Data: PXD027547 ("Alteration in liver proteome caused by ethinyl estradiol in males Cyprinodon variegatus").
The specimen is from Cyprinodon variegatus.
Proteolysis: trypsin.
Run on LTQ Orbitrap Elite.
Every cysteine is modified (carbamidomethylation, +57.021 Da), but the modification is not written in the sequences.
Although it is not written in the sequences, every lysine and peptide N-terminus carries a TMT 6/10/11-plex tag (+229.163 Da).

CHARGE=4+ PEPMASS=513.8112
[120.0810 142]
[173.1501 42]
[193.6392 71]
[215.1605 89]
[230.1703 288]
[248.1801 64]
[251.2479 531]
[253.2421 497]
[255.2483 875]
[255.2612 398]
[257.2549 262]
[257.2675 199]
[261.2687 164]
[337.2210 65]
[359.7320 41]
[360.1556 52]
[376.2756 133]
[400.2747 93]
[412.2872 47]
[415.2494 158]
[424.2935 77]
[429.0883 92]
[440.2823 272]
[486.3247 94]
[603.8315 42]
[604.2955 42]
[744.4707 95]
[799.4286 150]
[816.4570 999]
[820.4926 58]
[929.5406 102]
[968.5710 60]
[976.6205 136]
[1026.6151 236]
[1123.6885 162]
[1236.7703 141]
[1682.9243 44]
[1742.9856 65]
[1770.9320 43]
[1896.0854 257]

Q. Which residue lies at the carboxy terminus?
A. Lysine, written K.

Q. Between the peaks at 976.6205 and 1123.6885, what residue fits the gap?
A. That is a gap of 147.0680, so it matches phenylalanine (F) (residue mass 147.0684).

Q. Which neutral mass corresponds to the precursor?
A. The value is 2051.216 Da, the product of (m/z − 1.00728) and 4.

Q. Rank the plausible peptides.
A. RAPFDLFENKK [0.99]

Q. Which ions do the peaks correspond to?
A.
imm(F) 120.0810
b1(2+) 193.6392
tag ion 230.1703
internal PFD 360.1556
y1 376.2756
y3(2+) 424.2935
b2-17 440.2823
b5-17 799.4286
b5 816.4570
b6 929.5406
y4 976.6205
p(2+) 1026.6151
y5 1123.6885
y6 1236.7703

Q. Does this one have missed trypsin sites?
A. 2 missed: after R1 and K10.

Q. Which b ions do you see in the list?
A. b1, b5 and b6.

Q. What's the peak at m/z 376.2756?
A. That's y1 at m/z 376.2756, in other words the last residue (K), charge 1+.

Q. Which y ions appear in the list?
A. y1, y3, y4, y5 and y6.